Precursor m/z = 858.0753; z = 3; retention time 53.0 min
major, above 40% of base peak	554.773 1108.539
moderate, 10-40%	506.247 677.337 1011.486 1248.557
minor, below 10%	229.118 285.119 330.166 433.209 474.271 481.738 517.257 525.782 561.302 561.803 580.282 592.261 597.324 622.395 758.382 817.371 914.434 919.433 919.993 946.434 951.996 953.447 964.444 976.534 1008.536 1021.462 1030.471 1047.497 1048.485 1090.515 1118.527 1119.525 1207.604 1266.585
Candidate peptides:
* IDTFDGPAFGSASVVPPGGRPDSPTAG 90%
Elemental formula: C113H170N30O39; Calculated monoisotopic mass: 2571.2241 Da; Matched intensity: 68%; Bond coverage: 10 of 26; Measured neutral mass: 2571.204 Da
Matched peaks: b2 229.118, b3 330.166, y11++ 506.247, y12++ 554.773, int. PGGRPD 580.282, b5 592.261, b8 817.371, y10 914.434, b9-H2O 946.434, b9 964.444, y11 1011.486, b10 1021.462, y12 1108.539, y13 1207.604, b13-H2O 1248.557

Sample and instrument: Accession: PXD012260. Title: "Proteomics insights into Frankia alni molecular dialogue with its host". Derived from Frankia alni ACN14a. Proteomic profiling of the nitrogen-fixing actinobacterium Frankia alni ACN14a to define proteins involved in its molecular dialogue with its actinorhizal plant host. Sample conditions: strain: ACN14a. Cleaved with trypsin. For these measurements the instrument was Q Exactive.